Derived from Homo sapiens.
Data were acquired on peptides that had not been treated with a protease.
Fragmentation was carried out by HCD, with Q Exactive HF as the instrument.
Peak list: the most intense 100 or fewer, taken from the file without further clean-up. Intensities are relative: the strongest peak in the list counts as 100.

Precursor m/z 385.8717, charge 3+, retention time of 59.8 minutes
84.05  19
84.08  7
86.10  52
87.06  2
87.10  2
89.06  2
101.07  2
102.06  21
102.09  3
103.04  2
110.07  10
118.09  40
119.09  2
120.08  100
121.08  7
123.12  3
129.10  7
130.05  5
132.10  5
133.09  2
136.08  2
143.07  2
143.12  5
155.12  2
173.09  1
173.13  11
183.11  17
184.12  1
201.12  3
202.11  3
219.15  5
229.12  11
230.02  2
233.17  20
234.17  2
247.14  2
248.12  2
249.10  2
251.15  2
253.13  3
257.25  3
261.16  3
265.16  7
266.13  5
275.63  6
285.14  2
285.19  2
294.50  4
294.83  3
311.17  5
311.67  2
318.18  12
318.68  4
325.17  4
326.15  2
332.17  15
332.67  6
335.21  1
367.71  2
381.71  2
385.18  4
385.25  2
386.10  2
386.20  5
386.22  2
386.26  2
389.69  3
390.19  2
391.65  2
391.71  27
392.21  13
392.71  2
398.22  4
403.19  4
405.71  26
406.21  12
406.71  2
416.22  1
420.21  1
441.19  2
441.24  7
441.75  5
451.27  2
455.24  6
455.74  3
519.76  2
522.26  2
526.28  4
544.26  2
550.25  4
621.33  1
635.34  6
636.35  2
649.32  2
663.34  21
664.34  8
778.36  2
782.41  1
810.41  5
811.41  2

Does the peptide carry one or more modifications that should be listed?
None to report.

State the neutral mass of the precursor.
Mass (neutral) 1154.593 Da, computed as (m/z − 1.00728) × 3.

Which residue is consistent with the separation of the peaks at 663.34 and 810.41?
The gap equals 147.07 and corresponds to phenylalanine (F), which has a residue mass of 147.07.

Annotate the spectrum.
118.09 = y1 +V, 261.16 = b2 +FI, 398.22 = b3 +H, 526.28 = b4 +Q, 663.34 = b5 +H, 332.17 = b5++, 810.41 = b6 +F, 405.71 = b6++, 455.24 = b7++ +V, 519.76 = b8++ +E, 229.12 = y2-H2O, 233.17 = a2, 635.34 = a5, 782.41 = a6, 219.15 = int. FV-CO, 247.14 = int. FV, 251.15 = int. IH, 266.13 = int. HQ, 285.14 = int. HF, 403.19 = int. HQH, 550.25 = int. HQHF, 84.05 = imm. E-H2O, 86.10 = imm. L/I, 101.07 = imm. Q, 102.06 = imm. E, 110.07 = imm. H, 120.08 = imm. F, 87.10 = imm. L/I isotope, 119.09 = y1 isotope, 121.08 = imm. F isotope, 234.17 = a2 isotope, 332.67 = b5++ isotope, 406.21 = b6++ isotope, 406.71 = b6++ 2nd isotope, 455.74 = b7++ isotope, 636.35 = a5 isotope, 664.34 = b5 isotope, 811.41 = b6 isotope

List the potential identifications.
FIHQHFVEV
Certainty: firm

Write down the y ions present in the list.
y1.

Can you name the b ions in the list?
b2, b3, b4, b5, b6, b7 and b8.

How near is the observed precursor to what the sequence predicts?
The m/z should be 385.8697 in theory, so the error is +5.2 ppm.

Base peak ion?
For m/z 120.08, the assignment is imm. F: the immonium ion of phenylalanine.